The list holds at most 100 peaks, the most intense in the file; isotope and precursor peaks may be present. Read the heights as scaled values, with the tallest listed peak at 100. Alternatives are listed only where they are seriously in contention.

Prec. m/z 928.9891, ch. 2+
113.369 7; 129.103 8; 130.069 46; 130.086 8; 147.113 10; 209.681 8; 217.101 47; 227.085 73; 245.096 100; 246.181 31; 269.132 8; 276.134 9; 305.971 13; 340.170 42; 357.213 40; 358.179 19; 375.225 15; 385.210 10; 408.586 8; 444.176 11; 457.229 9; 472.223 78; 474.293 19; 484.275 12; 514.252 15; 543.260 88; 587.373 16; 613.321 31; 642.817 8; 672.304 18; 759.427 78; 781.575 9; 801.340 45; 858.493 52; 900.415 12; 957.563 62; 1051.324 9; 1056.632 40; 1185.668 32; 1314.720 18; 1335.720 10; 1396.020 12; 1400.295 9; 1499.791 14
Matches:
- [+26.0157]-MSINAEEVVVGDLVEVK: 90%
Calculated mass: 1855.9601 Da; Mass error: +1.9 ppm; Intensity explained: 86%; From protein: Sodium/potassium-transporting ATPase subunit alpha-1 (ATP1A1, P05023); Protein's organism: Homo sapiens; Precursor neutral mass: 1855.964 Da
Fragment annotation:
147.11 y(1) +K
246.18 y(2) +V
375.23 y(3) +E
474.29 y(4) +V
587.37 y(5) +L
759.43 y(7) +GD
858.49 y(8) +V
957.56 y(9) +V
1056.63 y(10) +V
1185.67 y(11) +E
1314.72 y(12) +E
1499.79 y(14) +NA
245.10 b(2) +[+26.0157]-MS
358.18 b(3) +I
472.22 b(4) +N
543.26 b(5) +A
672.30 b(6) +E
801.34 b(7) +E
900.42 b(8) +V
129.10 y(1)-H2O
130.09 y(1)-NH3
357.21 y(3)-H2O
227.09 b(2)-H2O
340.17 b(3)-H2O
130.07 a(1)
217.10 a(2)
385.21 int VGDL
444.18 int NAEE
457.23 int EEVV

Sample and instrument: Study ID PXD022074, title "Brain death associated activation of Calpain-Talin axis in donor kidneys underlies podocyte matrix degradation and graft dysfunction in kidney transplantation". The biological source of the sample is Homo sapiens. Conditions of this sample: run type: fraction series; material: kidney cortex biopsy, pooled; fraction: gel slice 08. Cleavage enzyme: trypsin. Instrument = Q Exactive HF.